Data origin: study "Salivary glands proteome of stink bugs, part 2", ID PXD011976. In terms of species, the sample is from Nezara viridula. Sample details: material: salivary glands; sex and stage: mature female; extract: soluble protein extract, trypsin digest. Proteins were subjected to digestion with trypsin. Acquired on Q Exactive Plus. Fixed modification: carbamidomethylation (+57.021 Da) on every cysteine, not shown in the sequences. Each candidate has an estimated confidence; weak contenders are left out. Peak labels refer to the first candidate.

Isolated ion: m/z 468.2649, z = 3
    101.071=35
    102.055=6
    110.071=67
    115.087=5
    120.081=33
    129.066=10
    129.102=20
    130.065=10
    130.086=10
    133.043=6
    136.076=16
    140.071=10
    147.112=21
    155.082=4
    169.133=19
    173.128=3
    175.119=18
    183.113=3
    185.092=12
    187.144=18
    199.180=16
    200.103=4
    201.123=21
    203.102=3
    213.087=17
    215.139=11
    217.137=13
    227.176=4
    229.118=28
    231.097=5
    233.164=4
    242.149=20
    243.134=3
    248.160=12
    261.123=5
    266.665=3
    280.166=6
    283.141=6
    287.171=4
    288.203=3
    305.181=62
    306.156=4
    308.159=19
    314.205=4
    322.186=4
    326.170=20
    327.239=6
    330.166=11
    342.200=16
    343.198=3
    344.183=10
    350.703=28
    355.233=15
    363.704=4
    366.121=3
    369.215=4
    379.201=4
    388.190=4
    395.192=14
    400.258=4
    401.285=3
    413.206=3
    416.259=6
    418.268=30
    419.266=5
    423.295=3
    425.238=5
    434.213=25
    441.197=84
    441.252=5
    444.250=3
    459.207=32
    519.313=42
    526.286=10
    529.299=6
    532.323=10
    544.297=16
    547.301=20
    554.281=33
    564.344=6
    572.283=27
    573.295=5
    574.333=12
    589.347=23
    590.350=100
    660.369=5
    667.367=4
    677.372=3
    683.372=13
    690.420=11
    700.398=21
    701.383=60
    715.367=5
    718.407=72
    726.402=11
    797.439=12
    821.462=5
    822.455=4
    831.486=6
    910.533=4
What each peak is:
* 101.07 = Q immonium
* 102.06 = a(1)
* 129.10 = y(1)-H2O
* 130.09 = y(1)-NH3
* 147.11 = y(1)
* 187.14 = internal TL-CO
* 199.18 = internal LI-CO
* 200.10 = internal QA
* 201.12 = y(4)-NH3²⁺
* 203.10 = a(2)
* 213.09 = b(2)-H2O
* 215.14 = internal TL
* 227.18 = internal LI
* 229.12 = internal LD
* 231.10 = b(2)
* 242.15 = internal IQ
* 248.16 = y(2)
* 287.17 = y(3)-H2O
* 305.18 = y(3)
* 326.17 = b(3)-H2O
* 330.17 = internal TLD
* 342.20 = internal LDL
* 343.20 = internal ATIG
* 344.18 = b(3)
* 350.70 = y(7)-H2O²⁺
* 355.23 = internal LIQ
* 400.26 = y(4)-H2O
* 418.27 = y(4)
* 441.20 = b(4)-H2O
* 459.21 = b(4)
* 519.31 = y(5)
* 554.28 = b(5)-H2O
* 590.35 = y(6)
* 667.37 = b(6)-H2O
* 700.40 = y(7)-H2O
* 701.38 = y(7)-NH3
* 718.41 = y(7)
* 831.49 = y(8)
Proposed peptide: ETLDLIQATIGTK (0.99)
PTMs: none
Explained intensity: 60%
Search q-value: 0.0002
Protein: Neuropeptide (NEZAVI_LOCUS15863, A0A9P0HVU8)
Stretches of unproven order: E1-T2